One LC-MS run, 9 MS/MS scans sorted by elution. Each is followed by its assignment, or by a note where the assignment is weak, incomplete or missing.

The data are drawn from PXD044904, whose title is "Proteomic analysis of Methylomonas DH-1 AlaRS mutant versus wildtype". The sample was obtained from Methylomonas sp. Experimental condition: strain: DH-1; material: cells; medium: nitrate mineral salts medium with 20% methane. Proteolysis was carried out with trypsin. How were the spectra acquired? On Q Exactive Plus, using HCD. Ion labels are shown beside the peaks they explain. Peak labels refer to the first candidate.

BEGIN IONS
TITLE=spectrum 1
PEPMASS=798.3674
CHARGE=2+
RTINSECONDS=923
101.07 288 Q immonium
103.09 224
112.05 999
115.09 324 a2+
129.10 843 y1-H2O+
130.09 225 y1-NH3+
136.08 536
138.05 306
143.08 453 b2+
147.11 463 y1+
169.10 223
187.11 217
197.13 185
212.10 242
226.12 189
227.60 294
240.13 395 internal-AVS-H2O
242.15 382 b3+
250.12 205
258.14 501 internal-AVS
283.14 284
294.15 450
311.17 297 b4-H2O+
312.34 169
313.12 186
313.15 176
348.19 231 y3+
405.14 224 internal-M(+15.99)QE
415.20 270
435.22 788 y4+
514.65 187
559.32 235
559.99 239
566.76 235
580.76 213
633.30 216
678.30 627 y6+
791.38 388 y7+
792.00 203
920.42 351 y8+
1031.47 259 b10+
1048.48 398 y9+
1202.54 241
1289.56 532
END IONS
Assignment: AAVSAM(+15.99)QEINESSNK via the M+1 peak
Chance of being right: 0.85
Close rivals: anything else (confidence 0.15)

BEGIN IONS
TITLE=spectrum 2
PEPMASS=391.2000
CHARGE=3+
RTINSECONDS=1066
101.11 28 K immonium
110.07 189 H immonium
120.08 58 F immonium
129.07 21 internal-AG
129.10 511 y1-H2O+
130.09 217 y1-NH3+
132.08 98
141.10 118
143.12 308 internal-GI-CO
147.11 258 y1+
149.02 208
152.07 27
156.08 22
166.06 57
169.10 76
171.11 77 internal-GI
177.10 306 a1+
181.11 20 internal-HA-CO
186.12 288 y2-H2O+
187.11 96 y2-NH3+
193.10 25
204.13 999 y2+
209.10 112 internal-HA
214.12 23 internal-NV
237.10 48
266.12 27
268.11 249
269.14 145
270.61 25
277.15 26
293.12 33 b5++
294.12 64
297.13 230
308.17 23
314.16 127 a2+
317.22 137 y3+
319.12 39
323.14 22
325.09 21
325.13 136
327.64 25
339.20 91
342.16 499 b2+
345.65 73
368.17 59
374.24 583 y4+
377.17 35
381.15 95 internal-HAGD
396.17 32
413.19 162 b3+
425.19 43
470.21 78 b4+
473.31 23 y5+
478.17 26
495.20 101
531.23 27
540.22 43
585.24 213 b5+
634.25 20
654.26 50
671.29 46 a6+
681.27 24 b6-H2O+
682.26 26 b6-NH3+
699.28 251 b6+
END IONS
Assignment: (+57.02)-FHAGDNVGIGK
Chance of being right: 0.55
Close rivals: FH(+57.02)AGDNVGIGK (confidence 0.15); anything else (confidence 0.30)
The site of the modification is ambiguous.

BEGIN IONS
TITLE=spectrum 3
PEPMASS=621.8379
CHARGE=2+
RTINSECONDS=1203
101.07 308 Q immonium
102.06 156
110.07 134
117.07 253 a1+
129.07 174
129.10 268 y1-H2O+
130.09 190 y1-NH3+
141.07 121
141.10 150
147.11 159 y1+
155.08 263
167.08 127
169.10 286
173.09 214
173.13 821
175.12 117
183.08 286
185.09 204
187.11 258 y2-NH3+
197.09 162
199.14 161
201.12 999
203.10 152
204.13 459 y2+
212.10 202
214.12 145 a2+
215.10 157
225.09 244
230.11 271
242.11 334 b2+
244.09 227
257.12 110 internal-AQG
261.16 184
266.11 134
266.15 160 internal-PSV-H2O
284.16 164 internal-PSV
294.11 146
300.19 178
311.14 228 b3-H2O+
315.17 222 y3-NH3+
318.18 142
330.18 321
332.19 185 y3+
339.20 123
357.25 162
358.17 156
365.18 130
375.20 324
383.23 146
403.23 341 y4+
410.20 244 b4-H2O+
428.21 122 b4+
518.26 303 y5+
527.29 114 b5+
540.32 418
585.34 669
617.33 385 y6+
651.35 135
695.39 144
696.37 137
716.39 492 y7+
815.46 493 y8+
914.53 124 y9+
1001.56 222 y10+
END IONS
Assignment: (+57.02)-SPSVVVVDAQGK
Chance of being right: 0.65
Close rivals: anything else (confidence 0.35)

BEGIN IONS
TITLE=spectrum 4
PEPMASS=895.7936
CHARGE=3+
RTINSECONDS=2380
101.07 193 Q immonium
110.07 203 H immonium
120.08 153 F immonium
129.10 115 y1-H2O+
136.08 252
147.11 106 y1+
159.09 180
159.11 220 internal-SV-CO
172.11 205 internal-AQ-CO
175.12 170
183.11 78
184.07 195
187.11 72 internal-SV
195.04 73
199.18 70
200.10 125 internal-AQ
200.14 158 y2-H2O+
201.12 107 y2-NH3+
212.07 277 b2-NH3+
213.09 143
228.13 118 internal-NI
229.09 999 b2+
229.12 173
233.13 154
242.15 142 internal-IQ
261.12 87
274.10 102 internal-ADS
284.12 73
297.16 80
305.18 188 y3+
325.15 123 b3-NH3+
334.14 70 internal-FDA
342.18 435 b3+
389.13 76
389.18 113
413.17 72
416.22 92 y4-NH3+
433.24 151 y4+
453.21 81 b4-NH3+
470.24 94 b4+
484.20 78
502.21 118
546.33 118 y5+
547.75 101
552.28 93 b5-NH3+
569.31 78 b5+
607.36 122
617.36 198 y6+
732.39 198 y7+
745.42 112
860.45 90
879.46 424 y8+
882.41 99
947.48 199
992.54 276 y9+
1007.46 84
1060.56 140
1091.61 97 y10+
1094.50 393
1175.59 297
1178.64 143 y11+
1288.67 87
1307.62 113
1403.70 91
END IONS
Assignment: NNIQVVAQHTGADSASVIFDALQSAK via the M+1 peak
Chance of being right: 0.99

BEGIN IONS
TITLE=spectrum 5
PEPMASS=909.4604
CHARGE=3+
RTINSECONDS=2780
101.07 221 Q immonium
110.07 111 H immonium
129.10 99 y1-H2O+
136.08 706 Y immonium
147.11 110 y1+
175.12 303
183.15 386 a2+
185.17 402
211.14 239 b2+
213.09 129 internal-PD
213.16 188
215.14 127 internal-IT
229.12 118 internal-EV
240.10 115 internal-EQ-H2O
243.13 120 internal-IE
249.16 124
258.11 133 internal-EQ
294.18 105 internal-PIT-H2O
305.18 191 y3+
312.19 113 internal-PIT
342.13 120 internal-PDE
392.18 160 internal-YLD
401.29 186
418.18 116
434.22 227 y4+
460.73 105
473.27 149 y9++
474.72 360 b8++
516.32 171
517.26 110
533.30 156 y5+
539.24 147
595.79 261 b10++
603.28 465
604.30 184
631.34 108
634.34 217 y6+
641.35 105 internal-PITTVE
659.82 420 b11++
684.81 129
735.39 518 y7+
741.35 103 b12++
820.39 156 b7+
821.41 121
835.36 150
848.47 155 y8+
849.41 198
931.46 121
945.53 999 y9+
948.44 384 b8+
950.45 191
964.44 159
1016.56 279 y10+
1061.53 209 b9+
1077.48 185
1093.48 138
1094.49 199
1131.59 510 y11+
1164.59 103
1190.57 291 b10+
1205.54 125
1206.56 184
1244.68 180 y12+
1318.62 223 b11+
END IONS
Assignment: LPDEVEHQIEQYLDAPITTVESAK via the M+1 peak
Chance of being right: 0.99

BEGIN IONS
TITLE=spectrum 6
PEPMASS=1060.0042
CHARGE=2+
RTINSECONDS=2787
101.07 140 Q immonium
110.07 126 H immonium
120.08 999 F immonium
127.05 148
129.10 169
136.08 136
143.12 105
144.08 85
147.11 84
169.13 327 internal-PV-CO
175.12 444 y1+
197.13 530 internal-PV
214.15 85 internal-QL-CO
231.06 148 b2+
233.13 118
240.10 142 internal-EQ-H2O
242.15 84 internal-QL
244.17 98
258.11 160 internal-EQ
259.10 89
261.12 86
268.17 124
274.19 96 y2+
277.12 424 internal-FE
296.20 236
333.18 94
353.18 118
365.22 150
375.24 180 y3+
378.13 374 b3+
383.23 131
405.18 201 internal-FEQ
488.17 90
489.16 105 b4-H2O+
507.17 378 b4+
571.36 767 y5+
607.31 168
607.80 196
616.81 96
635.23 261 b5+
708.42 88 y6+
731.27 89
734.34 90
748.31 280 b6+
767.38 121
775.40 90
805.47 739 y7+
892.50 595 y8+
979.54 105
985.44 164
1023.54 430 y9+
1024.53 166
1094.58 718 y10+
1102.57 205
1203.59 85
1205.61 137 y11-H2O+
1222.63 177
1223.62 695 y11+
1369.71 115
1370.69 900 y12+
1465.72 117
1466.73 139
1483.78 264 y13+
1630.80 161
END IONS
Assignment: DDFEQLFEAMSPHPVTVR via the M+1 peak
Chance of being right: 0.99

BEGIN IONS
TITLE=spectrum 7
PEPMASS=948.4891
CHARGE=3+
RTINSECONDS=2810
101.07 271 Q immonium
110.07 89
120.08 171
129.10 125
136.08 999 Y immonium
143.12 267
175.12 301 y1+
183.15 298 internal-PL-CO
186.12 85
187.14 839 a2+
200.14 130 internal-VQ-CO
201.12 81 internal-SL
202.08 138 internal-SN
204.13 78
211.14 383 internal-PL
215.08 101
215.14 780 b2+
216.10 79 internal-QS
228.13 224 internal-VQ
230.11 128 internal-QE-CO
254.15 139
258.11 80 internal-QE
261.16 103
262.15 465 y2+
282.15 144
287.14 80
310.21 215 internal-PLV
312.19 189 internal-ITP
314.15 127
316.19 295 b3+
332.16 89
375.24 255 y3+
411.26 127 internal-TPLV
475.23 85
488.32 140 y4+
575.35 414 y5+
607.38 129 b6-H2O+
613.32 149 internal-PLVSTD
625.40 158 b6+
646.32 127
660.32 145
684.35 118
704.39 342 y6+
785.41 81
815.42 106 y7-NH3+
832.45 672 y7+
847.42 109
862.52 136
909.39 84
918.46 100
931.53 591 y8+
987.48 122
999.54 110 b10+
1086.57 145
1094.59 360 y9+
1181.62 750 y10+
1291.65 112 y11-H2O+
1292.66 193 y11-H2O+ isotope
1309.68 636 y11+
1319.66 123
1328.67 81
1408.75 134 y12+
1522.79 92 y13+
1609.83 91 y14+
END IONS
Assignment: TITPLVSTDAYASNVQSYVQESLISR via the M+1 peak
Chance of being right: 0.99

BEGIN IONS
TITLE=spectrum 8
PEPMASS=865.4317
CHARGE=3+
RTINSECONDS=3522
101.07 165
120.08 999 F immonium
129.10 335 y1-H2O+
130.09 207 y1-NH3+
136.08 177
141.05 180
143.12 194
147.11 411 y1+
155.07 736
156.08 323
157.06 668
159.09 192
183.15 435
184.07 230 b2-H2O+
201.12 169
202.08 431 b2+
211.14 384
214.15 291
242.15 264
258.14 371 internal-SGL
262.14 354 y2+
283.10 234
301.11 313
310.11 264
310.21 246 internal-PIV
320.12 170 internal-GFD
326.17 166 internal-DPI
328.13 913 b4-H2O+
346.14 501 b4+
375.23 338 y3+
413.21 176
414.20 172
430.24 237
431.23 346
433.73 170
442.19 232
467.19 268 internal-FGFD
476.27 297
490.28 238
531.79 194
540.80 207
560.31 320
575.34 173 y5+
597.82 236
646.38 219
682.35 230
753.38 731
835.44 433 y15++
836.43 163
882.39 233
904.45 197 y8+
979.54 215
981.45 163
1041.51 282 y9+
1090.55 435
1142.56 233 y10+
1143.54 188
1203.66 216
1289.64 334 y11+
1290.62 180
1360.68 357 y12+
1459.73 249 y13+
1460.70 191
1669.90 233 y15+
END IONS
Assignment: (+57.02)-GSSGLFGFDPIVAFTHEAETVLDK
Chance of being right: 0.75
Close rivals: anything else (confidence 0.25)

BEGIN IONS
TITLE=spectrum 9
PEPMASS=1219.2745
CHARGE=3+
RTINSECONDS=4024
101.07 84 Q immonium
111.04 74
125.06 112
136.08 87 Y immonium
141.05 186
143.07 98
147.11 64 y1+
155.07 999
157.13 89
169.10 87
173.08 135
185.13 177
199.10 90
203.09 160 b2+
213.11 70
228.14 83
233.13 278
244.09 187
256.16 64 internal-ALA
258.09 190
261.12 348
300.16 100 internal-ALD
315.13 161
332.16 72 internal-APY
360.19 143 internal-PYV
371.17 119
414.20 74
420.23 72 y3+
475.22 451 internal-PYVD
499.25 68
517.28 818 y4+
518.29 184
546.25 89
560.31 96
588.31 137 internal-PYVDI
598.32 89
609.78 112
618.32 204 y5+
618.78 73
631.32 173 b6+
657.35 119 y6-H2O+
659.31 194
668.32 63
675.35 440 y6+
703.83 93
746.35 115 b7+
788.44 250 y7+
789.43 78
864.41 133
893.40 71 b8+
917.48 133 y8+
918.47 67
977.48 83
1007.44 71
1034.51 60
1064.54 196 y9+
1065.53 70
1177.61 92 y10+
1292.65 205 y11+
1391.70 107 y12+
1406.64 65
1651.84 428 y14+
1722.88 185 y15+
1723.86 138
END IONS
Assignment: MALDSLDFDQTVALADKVAPYVDIFEIGTPC(+57.02)IK
Chance of being right: 0.99